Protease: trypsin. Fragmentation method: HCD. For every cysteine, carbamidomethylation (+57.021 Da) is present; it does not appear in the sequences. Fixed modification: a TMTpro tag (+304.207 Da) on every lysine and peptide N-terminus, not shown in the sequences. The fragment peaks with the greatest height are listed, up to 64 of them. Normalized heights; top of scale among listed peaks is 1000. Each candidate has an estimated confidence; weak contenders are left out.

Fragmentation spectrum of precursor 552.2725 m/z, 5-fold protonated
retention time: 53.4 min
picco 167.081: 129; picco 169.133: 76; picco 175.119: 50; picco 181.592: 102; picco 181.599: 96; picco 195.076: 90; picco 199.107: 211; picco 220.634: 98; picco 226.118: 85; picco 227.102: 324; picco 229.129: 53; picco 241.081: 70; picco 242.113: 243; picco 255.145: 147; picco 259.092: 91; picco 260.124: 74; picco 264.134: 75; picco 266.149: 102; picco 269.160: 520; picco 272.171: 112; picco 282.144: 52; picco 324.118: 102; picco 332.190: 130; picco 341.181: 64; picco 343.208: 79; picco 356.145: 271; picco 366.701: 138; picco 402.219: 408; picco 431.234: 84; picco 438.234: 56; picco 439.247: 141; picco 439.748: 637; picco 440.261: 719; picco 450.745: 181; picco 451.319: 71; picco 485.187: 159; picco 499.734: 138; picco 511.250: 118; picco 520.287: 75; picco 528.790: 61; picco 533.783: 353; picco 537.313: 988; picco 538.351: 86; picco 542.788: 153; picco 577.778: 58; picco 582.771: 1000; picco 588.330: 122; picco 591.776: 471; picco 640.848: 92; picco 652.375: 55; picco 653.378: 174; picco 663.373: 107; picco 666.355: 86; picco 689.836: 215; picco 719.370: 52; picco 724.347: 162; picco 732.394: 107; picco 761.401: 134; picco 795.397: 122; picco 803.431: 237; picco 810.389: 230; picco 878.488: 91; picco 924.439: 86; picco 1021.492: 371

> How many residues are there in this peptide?
Residues: 23.

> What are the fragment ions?
175.119 = y1 +R, 272.171 = y2 +P, 343.208 = y3 +A, 440.261 = y4 +P, 220.634 = y4 2+, 537.313 = y5 +P, 269.160 = y5 2+, 666.355 = y6 +E, 795.397 = y7 +E, 924.439 = y8 +E, 1021.492 = y9 +P, 511.250 = y9 2+, 663.373 = b3 +RSD, 332.190 = b3 2+, 499.734 = b6 2+ +S(+79.97)AP, 591.776 = b8 2+ +PS, 689.836 = b10 2+ +PV, 255.145 = y2-NH3, 520.287 = y5-NH3, 732.394 = b4-H3PO4, 366.701 = b4-H3PO4 2+, 803.431 = b5-H3PO4, 402.219 = b5-H3PO4 2+, 450.745 = b6-H3PO4 2+, 542.788 = b8-H3PO4 2+, 582.771 = b8-H2O 2+, 640.848 = b10-H3PO4 2+, 724.347 = b11-H2O 2+, 810.389 = b13-H2O 2+, 199.107 = int. PE-CO, 227.102 = int. PE, 241.081 = int. EE-H2O, 242.113 = int. SAT-H2O, 259.092 = int. EE, 260.124 = int. SAT, 264.134 = int. PPS-H2O, 266.149 = int. APP, 282.144 = int. PPS, 356.145 = int. PEE, 485.187 = int. PEEE

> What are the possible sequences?
RSDS(+79.97)APPSPVSATVPEEEPPAPR (very strong)

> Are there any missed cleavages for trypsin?
The number of missed sites is 1: after R1.

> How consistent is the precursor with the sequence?
The error is -3.0 ppm, given a calculated m/z of 552.2741.

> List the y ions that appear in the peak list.
y1, y2, y3, y4, y5, y6, y7, y8 and y9.

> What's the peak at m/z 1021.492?
What appears at m/z 1021.492 is y9, namely the last 9 residues (PEEEPPAPR), charge 1+.